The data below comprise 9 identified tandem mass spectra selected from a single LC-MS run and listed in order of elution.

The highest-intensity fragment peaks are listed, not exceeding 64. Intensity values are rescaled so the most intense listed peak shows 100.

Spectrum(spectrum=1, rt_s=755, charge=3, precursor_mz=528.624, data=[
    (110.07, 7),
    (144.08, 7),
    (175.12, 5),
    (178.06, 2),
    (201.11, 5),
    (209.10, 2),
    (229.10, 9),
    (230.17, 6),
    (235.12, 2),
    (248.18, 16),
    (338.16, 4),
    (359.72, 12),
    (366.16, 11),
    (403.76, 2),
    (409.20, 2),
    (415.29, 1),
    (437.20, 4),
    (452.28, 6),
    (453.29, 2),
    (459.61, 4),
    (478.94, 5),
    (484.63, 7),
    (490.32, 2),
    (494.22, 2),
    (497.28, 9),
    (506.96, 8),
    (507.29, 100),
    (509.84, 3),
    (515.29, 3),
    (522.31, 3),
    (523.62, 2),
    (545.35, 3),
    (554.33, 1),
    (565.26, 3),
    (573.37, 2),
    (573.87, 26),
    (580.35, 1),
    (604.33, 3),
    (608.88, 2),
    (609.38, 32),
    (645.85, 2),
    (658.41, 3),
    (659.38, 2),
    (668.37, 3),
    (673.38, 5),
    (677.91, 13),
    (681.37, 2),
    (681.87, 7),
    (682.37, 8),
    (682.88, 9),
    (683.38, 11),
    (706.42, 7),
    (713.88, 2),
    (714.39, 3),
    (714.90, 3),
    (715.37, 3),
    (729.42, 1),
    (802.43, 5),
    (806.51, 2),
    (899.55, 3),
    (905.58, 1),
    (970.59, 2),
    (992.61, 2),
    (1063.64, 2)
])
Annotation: 175.12 = y1 +R, 359.72 = y4++ +K[TMT6plex]GE, 604.33 = b3 +[TMT6plex]-M[Oxidation]QV, 802.43 = b5-CH4SO, 507.29 = parent-CH4SO+++, 230.17 = tag ion
Top hit: [TMT6plex]-M[Oxidation]QVFDK[TMT6plex]GER, 90%
Chemical formula: C63[13C]8H116N16[15N]2O20S
Theoretical neutral mass: 1582.8543 Da
Matched intensity: 31%
Protein match: Large ribosomal subunit protein mL38 (CTHT_0028920, G0S7V2)

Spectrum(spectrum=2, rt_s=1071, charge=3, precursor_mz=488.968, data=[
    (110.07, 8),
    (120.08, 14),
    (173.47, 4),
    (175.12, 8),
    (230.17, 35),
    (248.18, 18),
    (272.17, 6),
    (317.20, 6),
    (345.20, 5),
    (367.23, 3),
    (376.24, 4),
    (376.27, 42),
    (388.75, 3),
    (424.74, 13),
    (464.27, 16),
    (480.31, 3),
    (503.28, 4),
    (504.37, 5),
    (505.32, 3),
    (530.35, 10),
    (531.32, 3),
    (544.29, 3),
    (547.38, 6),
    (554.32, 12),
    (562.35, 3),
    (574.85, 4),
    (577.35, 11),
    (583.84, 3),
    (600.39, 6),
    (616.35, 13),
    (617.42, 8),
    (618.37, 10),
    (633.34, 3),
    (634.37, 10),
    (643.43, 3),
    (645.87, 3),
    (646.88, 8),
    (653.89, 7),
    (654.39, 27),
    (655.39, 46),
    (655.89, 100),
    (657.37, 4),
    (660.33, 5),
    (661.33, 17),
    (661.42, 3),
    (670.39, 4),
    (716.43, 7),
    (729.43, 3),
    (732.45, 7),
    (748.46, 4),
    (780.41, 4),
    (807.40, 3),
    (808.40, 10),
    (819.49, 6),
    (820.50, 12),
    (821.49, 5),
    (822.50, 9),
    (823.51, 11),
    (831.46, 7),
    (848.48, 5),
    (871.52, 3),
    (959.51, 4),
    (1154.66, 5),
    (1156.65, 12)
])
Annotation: 376.27 = y1 +K[TMT6plex], 617.42 = y3 +QL, 732.45 = y4 +D, 574.85 = y7++ +FIR, 317.20 = b1 +[TMT6plex]-S, 464.27 = b2 +F, 577.35 = b3 +I, 367.23 = b4++ +R, 848.48 = b5 +D, 424.74 = b5++, 600.39 = y3-NH3, 871.52 = y5-NH3, 716.43 = b4-NH3, 831.46 = b5-NH3, 959.51 = b6-NH3, 120.08 = Imm-F, 230.17 = tag ion
Top hit: [TMT6plex]-SFIRDQLK[TMT6plex], 99%
Chemical formula: C61[13C]8H115N15[15N]2O17
Theoretical neutral mass: 1463.8866 Da
Matched intensity: 29%
Protein match: Phenol 2-monooxygenase-like protein (CTHT_0016100, G0S261)

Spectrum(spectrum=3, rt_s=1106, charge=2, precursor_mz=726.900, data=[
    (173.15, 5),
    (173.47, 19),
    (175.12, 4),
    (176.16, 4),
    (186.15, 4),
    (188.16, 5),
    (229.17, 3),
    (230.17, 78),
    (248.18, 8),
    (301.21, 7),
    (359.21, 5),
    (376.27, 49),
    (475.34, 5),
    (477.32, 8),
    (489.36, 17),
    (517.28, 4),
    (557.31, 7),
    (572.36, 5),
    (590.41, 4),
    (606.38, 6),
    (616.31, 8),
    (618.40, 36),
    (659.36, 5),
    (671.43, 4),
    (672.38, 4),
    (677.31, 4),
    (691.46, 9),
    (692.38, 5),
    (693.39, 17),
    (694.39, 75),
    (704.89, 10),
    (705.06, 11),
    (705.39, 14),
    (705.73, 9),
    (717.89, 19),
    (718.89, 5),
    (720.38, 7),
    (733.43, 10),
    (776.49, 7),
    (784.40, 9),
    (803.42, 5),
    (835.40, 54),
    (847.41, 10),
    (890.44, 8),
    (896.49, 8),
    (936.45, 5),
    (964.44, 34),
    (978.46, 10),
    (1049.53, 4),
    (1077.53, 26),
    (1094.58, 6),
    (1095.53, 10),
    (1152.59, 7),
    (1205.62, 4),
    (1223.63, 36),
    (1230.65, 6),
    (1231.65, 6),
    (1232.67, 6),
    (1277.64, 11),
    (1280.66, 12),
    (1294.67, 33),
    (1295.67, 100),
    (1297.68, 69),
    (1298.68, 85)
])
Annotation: 376.27 = y1 +K[TMT6plex], 475.34 = y2 +V, 606.38 = y3 +M, 776.49 = y5 +GL, 1152.59 = y8 +SC[Carbamidomethyl]E, 301.21 = b1 +[TMT6plex]-A, 677.31 = b4 +SC[Carbamidomethyl]E, 847.41 = b6 +GL, 978.46 = b7 +M, 1077.53 = b8 +V, 1049.53 = a8, 717.89 = parent-H2O++, 230.17 = tag ion
Top hit: [TMT6plex]-ASC[Carbamidomethyl]EGLMVK[TMT6plex], 90%
Chemical formula: C56[13C]8H111N13[15N]2O18S2
Theoretical neutral mass: 1451.7882 Da
Matched intensity: 22%
Protein match: DNA ligase (CTHT_0069830, G0SHF4)

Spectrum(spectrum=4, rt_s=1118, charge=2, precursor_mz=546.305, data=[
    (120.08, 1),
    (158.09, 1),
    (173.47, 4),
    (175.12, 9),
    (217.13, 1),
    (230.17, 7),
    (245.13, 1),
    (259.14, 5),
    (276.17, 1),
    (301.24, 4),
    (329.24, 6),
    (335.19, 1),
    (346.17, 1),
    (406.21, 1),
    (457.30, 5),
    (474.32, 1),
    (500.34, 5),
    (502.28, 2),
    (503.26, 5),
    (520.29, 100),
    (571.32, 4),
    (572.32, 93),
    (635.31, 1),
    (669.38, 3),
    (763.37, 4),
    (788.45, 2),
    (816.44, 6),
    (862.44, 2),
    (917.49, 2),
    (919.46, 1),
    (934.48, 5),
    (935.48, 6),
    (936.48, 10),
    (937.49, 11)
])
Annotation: 175.12 = y1 +R, 276.17 = y2 +T, 520.29 = y4 +PF, 635.31 = y5 +D, 763.37 = y6 +Q, 329.24 = b1 +[TMT6plex]-V, 457.30 = b2 +Q, 572.32 = b3 +D, 669.38 = b4 +P, 816.44 = b5 +F, 917.49 = b6 +T, 158.09 = y1-NH3, 259.14 = y2-NH3, 406.21 = y3-NH3, 502.28 = y4-H2O, 503.26 = y4-NH3, 301.24 = a1, 788.45 = a5, 217.13 = internal-PF-CO, 245.13 = internal-PF, 346.17 = internal-PFT, 120.08 = Imm-F, 230.17 = tag ion
Top hit: [TMT6plex]-VQDPFTR, 99%
Chemical formula: C46[13C]4H79N12[15N]O14
Theoretical neutral mass: 1090.5974 Da
Matched intensity: 83%
Protein match: Small ribosomal subunit protein eS1 (RPS1, G0S7T8)

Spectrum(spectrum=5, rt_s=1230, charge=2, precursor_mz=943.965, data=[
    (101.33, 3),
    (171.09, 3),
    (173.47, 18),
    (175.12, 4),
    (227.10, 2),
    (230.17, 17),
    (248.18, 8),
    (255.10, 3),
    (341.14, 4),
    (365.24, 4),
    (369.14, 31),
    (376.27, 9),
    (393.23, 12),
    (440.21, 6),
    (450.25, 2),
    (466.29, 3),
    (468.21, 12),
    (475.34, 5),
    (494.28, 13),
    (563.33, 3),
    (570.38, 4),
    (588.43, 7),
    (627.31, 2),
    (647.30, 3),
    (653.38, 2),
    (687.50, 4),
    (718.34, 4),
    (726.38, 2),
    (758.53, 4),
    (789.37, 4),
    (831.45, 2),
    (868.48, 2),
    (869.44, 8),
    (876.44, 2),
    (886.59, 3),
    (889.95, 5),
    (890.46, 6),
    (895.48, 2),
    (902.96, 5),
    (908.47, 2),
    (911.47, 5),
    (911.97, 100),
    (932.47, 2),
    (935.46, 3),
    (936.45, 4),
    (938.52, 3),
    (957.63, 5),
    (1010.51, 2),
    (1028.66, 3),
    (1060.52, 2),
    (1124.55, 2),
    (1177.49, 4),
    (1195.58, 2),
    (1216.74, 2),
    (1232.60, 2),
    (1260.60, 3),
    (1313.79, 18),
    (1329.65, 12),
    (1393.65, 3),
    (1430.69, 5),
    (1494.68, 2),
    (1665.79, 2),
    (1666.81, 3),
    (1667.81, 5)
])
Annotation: 175.12 = y1 +R, 563.33 = y4 +QFL, 1393.65 = y12, 393.23 = b1 +[TMT6plex]-Y, 494.28 = b2 +T, 1232.60 = y11-CH4SO, 1329.65 = y12-CH4SO, 1430.69 = y13-CH4SO, 932.47 = b7-CH4SO, 1060.52 = b8-CH4SO, 1260.60 = b10-CH4SO, 365.24 = a1, 466.29 = a2, 911.97 = parent-CH4SO++, 230.17 = tag ion
Top hit: [TMT6plex]-YTPSNGM[Oxidation]QAEQFLR, 90%
Chemical formula: C79[13C]4H128N21[15N]O26S
Theoretical neutral mass: 1885.9195 Da
Matched intensity: 43%
Protein match: Glucoamylase (CTHT_0020730, G0S3E5)

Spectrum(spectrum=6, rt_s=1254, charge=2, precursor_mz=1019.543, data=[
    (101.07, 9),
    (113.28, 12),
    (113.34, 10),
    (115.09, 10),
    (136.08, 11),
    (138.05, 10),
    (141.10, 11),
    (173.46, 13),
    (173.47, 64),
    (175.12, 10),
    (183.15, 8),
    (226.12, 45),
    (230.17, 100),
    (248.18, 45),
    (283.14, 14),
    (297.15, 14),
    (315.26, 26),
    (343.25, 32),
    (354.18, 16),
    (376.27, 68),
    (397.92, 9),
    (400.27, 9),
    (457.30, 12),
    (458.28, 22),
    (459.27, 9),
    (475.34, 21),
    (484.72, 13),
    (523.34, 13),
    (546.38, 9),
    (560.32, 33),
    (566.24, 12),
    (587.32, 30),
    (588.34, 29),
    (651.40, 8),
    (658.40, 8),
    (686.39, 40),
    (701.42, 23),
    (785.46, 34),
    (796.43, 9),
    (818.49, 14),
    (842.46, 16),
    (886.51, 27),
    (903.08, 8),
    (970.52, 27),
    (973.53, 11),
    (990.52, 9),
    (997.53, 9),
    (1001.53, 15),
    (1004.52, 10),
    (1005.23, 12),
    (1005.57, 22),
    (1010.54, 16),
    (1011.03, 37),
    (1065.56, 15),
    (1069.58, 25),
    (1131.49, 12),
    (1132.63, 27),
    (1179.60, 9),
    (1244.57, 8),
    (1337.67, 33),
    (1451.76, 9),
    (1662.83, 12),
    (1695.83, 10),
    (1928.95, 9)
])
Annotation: 376.27 = y1 +K[TMT6plex], 475.34 = y2 +V, 546.38 = y3 +A, 818.49 = y6 +GTN, 1065.56 = y8 +C[Carbamidomethyl]S, 1179.60 = y9 +N, 1337.67 = y11 +GT, 1695.83 = y15, 343.25 = b1 +[TMT6plex]-I, 400.27 = b2 +G, 457.30 = b3 +G, 588.34 = b4 +M, 701.42 = b5 +I, 973.53 = b8 +GTN, 315.26 = a1, 1010.54 = parent-H2O++, 1011.03 = parent-NH3++, 230.17 = tag ion
Top hit: [TMT6plex]-IGGMIGTNC[Carbamidomethyl]SGTNAVK[TMT6plex], 99%
Chemical formula: C79[13C]8H150N22[15N]2O27S2
Theoretical neutral mass: 2037.0753 Da
Matched intensity: 37%
Protein match: D-lactate dehydrogenase (cytochrome) (CTHT_0012930, G0S1A7)

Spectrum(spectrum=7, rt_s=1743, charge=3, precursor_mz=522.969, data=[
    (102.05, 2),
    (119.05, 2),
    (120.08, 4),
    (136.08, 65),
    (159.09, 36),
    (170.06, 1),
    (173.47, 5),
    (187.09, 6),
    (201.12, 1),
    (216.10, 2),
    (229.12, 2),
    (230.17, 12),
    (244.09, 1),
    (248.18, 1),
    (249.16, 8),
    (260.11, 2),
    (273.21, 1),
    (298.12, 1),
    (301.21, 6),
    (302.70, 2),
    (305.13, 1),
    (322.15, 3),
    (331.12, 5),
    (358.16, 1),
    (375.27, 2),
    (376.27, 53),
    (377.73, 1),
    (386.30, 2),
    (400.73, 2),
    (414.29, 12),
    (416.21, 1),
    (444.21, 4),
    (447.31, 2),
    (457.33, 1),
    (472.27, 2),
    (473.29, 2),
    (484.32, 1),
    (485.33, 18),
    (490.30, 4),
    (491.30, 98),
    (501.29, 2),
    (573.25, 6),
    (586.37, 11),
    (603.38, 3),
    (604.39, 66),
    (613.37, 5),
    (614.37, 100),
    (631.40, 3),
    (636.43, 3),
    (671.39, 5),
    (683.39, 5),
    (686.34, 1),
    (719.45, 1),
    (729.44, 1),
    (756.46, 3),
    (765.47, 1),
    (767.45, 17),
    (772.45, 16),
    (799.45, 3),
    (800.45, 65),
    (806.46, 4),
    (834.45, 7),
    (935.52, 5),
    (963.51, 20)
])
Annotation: 376.27 = y1 +K[TMT6plex], 491.30 = y2 +D, 604.39 = y3 +I, 302.70 = y3++, 767.45 = y4 +Y, 301.21 = b1 +[TMT6plex]-A, 414.29 = b2 +I, 485.33 = b3 +A, 614.37 = b4 +E, 800.45 = b5 +W, 963.51 = b6 +Y, 473.29 = y2-H2O, 586.37 = y3-H2O, 935.52 = y5-H2O, 273.21 = a1, 386.30 = a2, 457.33 = a3, 772.45 = a5, 201.12 = internal-ID-CO, 229.12 = internal-ID, 102.05 = Imm-E, 136.08 = Imm-Y, 159.09 = Imm-W, 230.17 = tag ion
Top hit: [TMT6plex]-AIAEWYIDK[TMT6plex], 99%
Chemical formula: C69[13C]8H117N13[15N]2O19
Theoretical neutral mass: 1565.8859 Da
Matched intensity: 84%
Protein match: Glutaminase-like protein (CTHT_0062180, G0SE26)

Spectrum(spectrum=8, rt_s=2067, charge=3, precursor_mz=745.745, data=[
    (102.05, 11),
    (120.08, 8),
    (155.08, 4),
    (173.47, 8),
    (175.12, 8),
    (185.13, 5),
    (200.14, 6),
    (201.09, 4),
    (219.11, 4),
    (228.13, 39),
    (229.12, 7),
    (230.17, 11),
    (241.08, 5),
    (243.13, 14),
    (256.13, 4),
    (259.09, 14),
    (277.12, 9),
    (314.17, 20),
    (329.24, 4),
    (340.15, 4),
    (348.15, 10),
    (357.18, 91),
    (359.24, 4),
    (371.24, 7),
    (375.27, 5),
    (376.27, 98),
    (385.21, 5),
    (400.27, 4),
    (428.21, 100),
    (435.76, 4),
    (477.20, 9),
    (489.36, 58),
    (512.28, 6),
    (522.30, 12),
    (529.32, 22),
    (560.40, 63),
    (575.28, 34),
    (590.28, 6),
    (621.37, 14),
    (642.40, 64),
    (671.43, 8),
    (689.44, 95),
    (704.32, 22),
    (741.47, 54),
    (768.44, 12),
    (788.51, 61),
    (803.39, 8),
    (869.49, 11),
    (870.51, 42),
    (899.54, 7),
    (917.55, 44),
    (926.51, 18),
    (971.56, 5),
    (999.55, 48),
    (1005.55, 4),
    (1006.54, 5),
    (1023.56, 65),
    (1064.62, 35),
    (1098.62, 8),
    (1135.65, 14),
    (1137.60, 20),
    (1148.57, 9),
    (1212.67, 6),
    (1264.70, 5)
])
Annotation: 175.12 = y1 +R, 359.24 = y3 +AI, 522.30 = y4 +Y, 621.37 = y5 +V, 768.44 = y6 +F, 869.49 = y7 +T, 926.51 = y8 +G, 1023.56 = y9 +P, 512.28 = y9++, 1137.60 = y10 +N, 329.24 = b1 +[TMT6plex]-V, 400.27 = b2 +A, 529.32 = b3 +E, 642.40 = b4 +L, 741.47 = b5 +V, 870.51 = b6 +E, 999.55 = b7 +E, 1098.62 = b8 +V, 1212.67 = b9 +N, 1005.55 = y9-H2O, 971.56 = a7, 256.13 = internal-PGT, 314.17 = internal-AEL, 102.05 = Imm-E, 120.08 = Imm-F, 230.17 = tag ion
Top hit: [TMT6plex]-VAELVEEVNPGTFVYAIR, 99%
Chemical formula: C100[13C]4H164N23[15N]O30
Theoretical neutral mass: 2234.2150 Da
Matched intensity: 34%
Protein match: Palmitoyl-protein thioesterase 1 (CTHT_0037260, G0S7W8)

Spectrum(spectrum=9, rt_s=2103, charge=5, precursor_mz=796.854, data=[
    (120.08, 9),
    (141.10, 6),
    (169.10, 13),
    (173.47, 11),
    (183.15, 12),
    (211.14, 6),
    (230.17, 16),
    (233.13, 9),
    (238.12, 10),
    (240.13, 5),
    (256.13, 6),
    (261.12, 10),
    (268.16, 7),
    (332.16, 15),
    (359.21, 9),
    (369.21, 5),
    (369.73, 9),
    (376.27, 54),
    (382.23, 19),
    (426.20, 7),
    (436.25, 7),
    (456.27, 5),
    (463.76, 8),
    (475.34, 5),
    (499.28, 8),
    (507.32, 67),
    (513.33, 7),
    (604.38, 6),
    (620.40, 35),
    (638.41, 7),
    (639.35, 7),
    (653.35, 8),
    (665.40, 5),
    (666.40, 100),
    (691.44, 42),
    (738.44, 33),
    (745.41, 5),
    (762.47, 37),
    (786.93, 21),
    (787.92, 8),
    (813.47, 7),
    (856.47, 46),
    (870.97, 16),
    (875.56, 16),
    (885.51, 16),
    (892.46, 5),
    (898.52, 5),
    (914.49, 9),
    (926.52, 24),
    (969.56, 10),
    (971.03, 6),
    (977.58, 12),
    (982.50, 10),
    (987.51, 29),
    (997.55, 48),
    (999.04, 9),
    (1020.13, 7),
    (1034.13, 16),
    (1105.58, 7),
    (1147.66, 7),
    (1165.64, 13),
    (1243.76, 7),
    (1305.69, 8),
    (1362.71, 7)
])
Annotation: 376.27 = y1 +K[TMT6plex], 507.32 = y2 +M, 620.40 = y3 +L, 691.44 = y4 +A, 762.47 = y5 +A, 875.56 = y6 +L, 1243.76 = y10, 359.21 = b1 +[TMT6plex]-E, 456.27 = b2 +P, 666.40 = b4 +PL, 926.52 = b6 +PY, 997.55 = b7 +A, 1165.64 = b9 +PA, 638.41 = a4, 898.52 = a6, 969.56 = a7, 141.10 = internal-AP-CO, 169.10 = internal-AP, 183.15 = internal-PL-CO, 211.14 = internal-PL, 233.13 = internal-PY-CO, 238.12 = internal-PTG-H2O, 240.13 = internal-APA, 256.13 = internal-PTG, 261.12 = internal-PY, 268.16 = internal-PIG, 332.16 = internal-PYA, 369.21 = internal-PTGL, 426.20 = internal-PAAAD, 436.25 = internal-PAPIG, 639.35 = internal-PPLPYA, 230.17 = tag ion
Top hit: [TMT6plex]-EPPLPYAPAPIGPPPVIHAPAPAAADPTGLLAALMK[TMT6plex], 90%
Chemical formula: C182[13C]8H301N41[15N]2O47S
Theoretical neutral mass: 3979.2415 Da
Matched intensity: 62%
Protein match: EDC4-like protein pdc1 beta-propeller domain-containing protein (CTHT_0007720, G0RYS4)

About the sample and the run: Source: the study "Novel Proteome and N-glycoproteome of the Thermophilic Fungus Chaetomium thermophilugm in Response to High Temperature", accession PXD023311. The sample derives from Thermochaetoides thermophila. The sample: strain: CGMCC 3.17990; material: mycelium; medium: CCM medium; time: 3 days growth; temperature: 30, 50 and 55 °C mixed in one TMT set; fraction: 5. Peptides were generated by digestion with trypsin. Instrument: Q Exactive Plus; fragmentation: HCD.